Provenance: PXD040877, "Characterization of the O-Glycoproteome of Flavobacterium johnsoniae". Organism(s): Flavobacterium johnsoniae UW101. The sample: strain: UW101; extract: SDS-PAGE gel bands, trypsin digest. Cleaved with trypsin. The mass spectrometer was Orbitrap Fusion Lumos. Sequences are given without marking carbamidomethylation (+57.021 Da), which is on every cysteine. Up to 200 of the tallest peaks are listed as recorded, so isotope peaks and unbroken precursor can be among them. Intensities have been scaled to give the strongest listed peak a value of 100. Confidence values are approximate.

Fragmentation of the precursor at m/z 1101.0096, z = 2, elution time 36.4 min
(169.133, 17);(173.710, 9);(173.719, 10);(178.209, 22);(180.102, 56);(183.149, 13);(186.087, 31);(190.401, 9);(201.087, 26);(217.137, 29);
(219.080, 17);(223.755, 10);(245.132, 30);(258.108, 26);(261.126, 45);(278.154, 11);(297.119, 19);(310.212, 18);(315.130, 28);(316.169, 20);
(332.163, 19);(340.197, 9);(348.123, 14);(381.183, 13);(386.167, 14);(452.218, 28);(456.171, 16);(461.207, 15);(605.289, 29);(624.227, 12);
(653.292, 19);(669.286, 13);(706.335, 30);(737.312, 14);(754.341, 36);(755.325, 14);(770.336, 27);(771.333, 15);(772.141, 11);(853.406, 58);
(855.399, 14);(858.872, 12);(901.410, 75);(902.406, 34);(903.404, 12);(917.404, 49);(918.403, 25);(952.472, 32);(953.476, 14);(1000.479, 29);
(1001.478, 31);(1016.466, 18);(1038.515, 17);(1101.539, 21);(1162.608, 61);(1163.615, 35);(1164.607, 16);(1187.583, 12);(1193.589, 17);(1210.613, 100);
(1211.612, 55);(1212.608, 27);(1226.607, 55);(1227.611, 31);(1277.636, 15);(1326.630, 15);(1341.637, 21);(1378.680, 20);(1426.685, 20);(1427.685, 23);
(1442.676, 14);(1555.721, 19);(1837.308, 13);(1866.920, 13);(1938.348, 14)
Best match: IM(+15.99)AEGQETDPIVFTSNSSMK
Assignment confidence: 99%
Other contenders: none found
Mods: oxidation on M2
Molecular formula: C92H149N23O35S2
Calculated mass: 2200.0028 Da
Cleavages seen: 12 of 19
Protein's organism: Flavobacterium johnsoniae
Neutral mass: 2200.005 Da
Peak annotations: 258.108 = int(AEG); 261.126 = b2; 278.154 = y2; 297.119 = int(EGQ-18); 310.212 = int(PIV); 315.130 = int(EGQ); 332.163 = b3; 348.123 = int(M(+15.99)AE); 386.167 = int(AEGQ); 452.218 = y4; 461.207 = b4; 653.292 = y6; 737.312 = y7-17; 754.341 = y7; 901.410 = y8; 902.406 = y8 iso1; 903.404 = y8 iso2; 1000.479 = y9; 1001.478 = y9 iso1; 1193.589 = y11-17; 1210.613 = y11; 1211.612 = y11 iso1; 1212.608 = y11 iso2; 1426.685 = y13; 1427.685 = y13 iso1; 1555.721 = y14